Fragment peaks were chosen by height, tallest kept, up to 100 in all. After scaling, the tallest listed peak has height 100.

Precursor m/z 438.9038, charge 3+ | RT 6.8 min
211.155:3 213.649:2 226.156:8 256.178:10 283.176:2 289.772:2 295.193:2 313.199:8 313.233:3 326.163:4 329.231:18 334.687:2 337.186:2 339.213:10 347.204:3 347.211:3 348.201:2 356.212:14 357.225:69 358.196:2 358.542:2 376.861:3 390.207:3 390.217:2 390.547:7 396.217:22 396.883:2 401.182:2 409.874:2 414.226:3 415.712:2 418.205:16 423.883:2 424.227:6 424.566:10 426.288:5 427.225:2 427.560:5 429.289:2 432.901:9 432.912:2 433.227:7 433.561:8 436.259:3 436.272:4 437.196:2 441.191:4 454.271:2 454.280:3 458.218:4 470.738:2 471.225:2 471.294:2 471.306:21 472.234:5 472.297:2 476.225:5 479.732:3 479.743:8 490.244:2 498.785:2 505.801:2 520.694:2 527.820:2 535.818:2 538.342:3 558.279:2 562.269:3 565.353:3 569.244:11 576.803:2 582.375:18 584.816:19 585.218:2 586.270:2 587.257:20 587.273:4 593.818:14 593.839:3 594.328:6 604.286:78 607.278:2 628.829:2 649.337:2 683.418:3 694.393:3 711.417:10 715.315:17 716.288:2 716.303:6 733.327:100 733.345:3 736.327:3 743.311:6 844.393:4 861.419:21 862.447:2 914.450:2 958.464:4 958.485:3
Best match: RVTPKEWRDQ (prob. 99%)
Chemical formula: C57H91N19O17; Calculated monoisotopic mass: 1313.6840 Da; Precursor mass error: +4.2 ppm; Share of listed intensity explained: 66%; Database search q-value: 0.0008; From protein: Cytochrome c oxidase subunit 7B, mitochondrial (Cox7b, P56393); Location: 71-80; Precursor neutral mass: 1313.690 Da; Order not fixed by the main ion series: R1-V2, R8-D9
Interpreted peaks: 226.156: int(PK), 256.178: b2, 283.176: b5-17^2+, 329.231: a3, 339.213: b3-18, 347.204: b6-18^2+, 356.212: b6^2+, 357.225: b3, 401.182: y3-17, 418.205: y3, 432.901: precursor-18^3+, 433.227: precursor-17^3+, 433.561: precursor-17^3+ isotope, 436.272: b4-18, 454.280: b4, 458.218: int(WRD), 470.738: y7-18^2+, 471.225: y7-17^2+, 472.234: int(EWR), 479.743: y7^2+, 565.353: b5-17, 582.375: b5, 584.816: b9^2+, 586.270: y4-18, 587.257: y4-17, 604.286: y4, 683.418: a6, 694.393: b6-17, 711.417: b6, 715.315: y5-18, 716.303: y5-17, 733.327: y5, 844.393: y6-17, 861.419: y6

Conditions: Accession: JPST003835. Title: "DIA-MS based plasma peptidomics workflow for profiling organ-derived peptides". The specimen is from Mus musculus. The sample: material: liver; extract: endogenous peptide extract. No enzymatic digestion preceded the measurement of these peptides. The measurements were made on timsTOF HT.